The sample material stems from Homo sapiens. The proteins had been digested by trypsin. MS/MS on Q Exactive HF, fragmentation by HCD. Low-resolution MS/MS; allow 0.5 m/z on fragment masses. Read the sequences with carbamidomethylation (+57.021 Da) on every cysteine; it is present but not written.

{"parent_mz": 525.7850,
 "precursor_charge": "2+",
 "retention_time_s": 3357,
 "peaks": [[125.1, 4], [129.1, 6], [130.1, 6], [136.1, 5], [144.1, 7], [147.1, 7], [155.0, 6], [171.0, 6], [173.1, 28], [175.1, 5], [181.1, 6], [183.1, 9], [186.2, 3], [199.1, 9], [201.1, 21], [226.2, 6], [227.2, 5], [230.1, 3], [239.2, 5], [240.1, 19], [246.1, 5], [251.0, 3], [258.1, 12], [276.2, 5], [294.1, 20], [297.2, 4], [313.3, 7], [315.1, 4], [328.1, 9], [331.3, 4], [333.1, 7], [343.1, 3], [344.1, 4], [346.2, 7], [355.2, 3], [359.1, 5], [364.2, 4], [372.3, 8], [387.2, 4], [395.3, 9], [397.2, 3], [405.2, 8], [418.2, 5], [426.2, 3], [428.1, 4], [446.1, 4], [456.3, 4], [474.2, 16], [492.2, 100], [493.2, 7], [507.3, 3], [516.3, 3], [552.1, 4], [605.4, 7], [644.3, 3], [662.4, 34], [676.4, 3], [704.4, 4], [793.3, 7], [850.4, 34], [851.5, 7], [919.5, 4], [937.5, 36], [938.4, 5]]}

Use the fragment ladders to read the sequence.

With a charge of 2+, the precursor at m/z 525.7850 amounts to 1049.555 Da as a neutral molecule.

y-ion ladder, read starting at the C-terminus, from H2O plus a proton (19.018):
y1 147.1: +128.1 = K/Q
y2 294.1: +147.0 = F
y3 395.3: +101.2 = T
y4 492.2: +96.9 = P
y5 605.4: +113.2 = L/I
y6 662.4: +57.0 = G
y7 793.3: +130.9 = M
y8 850.4: +57.1 = G
y9 937.5: +87.1 = S
How far from the last y ion to MH+? 113.1 = L/I

With a proton (1.007) as the starting point, the b ladder from the N-terminus reads:
b2 201.1: +200.1 = a gap that fits A + E, or L/I + S, or T + V (order open)
b3 258.1: +57.0 = G
b5 446.1: +188.0 = a gap that fits G + M, or S + T (order open)

The match is the peptide LSGMGLPTFK. Its calculated mass is 1049.558 Da. Telling L from I or K from Q takes more than these masses.

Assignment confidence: 99%
Fragment annotation: [(129.1, "y1-H2O"), (147.1, "y1"), (173.1, "a2"), (183.1, "b2-H2O"), (201.1, "b2"), (230.1, "a3"), (240.1, "b3-H2O"), (258.1, "b3"), (276.2, "y2-H2O"), (294.1, "y2"), (395.3, "y3"), (397.2, "y7++"), (428.1, "b5-H2O"), (446.1, "b5"), (474.2, "y4-H2O"), (492.2, "y4"), (493.2, "y4 M+1"), (605.4, "y5"), (644.3, "y6-H2O"), (662.4, "y6"), (793.3, "y7"), (850.4, "y8"), (851.5, "y8 M+1"), (919.5, "y9-H2O"), (937.5, "y9"), (938.4, "y9 M+1")]